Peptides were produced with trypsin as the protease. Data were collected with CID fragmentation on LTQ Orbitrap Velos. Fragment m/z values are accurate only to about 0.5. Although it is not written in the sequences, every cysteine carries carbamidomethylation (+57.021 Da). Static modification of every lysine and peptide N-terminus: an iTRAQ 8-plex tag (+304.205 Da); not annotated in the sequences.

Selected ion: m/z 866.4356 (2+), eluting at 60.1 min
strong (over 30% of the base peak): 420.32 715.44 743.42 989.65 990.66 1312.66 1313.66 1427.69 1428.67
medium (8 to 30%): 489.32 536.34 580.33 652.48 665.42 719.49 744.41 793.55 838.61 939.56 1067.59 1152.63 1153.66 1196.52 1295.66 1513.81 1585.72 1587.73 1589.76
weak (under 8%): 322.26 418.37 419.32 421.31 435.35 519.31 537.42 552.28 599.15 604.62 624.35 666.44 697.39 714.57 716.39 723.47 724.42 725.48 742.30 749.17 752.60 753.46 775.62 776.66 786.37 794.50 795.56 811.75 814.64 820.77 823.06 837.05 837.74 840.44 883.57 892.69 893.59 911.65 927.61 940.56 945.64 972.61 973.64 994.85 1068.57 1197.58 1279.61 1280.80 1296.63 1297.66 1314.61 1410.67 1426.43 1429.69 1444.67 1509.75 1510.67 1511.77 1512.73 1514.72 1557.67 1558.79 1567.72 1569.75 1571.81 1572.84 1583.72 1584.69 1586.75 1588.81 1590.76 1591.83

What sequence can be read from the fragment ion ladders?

Converting the precursor at m/z 866.4356 (2+) to neutral mass gives 1730.857 Da.

Stepping through the y ions from the C-terminus, beginning from water plus a proton (19.018):
y 435.35: +416.33 = a gap that this step does not resolve
y 536.34: +100.99 = T
y 665.42: +129.08 = E
y 793.55: +128.13 = Q
y 989.65: +196.10 = tentatively P + V, order unknown
y 1152.63: +162.98 = Y
y 1312.66: +160.03 = C(+57.02)
Subtracting the last y ion from MH+: 419.20 = D with the terminal +304.21

Beginning at a proton (1.007), read the b ions from the N-terminus:
b1 420.32: +419.31 = D with the terminal +304.21
b2 580.33: +160.01 = C(+57.02)
b3 743.42: +163.09 = Y
b4 840.44: +97.02 = P
b5 939.56: +99.12 = V
b6 1067.59: +128.03 = Q
b7 1196.52: +128.93 = E
b9 1444.67: +248.15 = tentatively F + T, or M(+15.99) + T, order unknown
The gap from the last b ion to the whole peptide (MH+, less water) is 269.18, which corresponds to tentatively L/I + R, order unknown

Joining the ladders at b 1444.67 and y 435.35: 147.15 = F

Combined: DCYPVQETF[269.18]. These steps give only the mass of each gap.

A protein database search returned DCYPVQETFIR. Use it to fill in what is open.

Gap 269.18 -> IR (269.185)
The peptide's calculated mass is 1730.860 Da.

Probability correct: 0.99
Peak assignments: {"y(3)": 435.35, "y(4)": 536.34, "y(5)": 665.42, "y(6)": 793.55, "y(8)": 989.65, "y(9)": 1152.63, "y(10)": 1312.66, "b(1)": 420.32, "b(2)": 580.33, "b(3)": 743.42, "b(4)": 840.44, "b(5)": 939.56, "b(6)": 1067.59, "b(7)": 1196.52, "b(9)": 1444.67, "y(3)-NH3": 418.37, "y(8)-NH3": 972.61, "y(10)-NH3": 1295.66, "b(3)-H2O": 725.48, "b(8)-H2O": 1279.61, "b(9)-NH3": 1427.69, "a(2)": 552.28, "a(3)": 715.44, "b(1) isotope": 421.31, "y(4) isotope": 537.42, "y(5) isotope": 666.44, "b(3) isotope": 744.41, "y(6) isotope": 794.50, "b(5) isotope": 940.56, "y(8)-NH3 isotope": 973.64, "y(8) isotope": 990.66, "b(6) isotope": 1068.57, "y(9) isotope": 1153.66, "b(7) isotope": 1197.58, "b(8)-H2O isotope": 1280.80, "y(10)-NH3 isotope": 1296.63, "y(10) isotope": 1313.66, "b(9)-NH3 isotope": 1428.67}